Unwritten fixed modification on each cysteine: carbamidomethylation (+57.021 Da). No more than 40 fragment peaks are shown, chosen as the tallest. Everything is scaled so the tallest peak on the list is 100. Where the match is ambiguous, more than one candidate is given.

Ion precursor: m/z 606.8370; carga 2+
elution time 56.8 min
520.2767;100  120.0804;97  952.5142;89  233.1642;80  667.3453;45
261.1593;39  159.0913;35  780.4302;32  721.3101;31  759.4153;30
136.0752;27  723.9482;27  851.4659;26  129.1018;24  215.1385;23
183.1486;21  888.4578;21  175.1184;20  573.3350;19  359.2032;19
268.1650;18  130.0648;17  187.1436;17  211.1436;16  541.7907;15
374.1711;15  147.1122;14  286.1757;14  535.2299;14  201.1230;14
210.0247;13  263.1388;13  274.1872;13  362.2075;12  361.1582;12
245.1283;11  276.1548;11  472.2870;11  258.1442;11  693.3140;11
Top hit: LFTALFPFEK (firm)
Modified residues: none
Intensity explained: 59%
Backbone bonds with an ion: 7 of 9
Species: Homo sapiens
Assignments: 520.2767 [y4], 120.0804 [imm F], 952.5142 [y8], 233.1642 [a2], 667.3453 [y5], 261.1593 [b2], 780.4302 [y6], 851.4659 [y7], 129.1018 [y1-H2O], 268.1650 [int(TAL-H2O)], 374.1711 [int(PFE)], 147.1122 [y1], 286.1757 [int(TAL)], 362.2075 [b3], 245.1283 [int(FP)], 276.1548 [y2], 258.1442 [y2-H2O]

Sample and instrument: organism=Homo sapiens. The peptides come from proteins digested with trypsin. The fragmentation method was HCD, and the measurements were made on Orbitrap Fusion Lumos.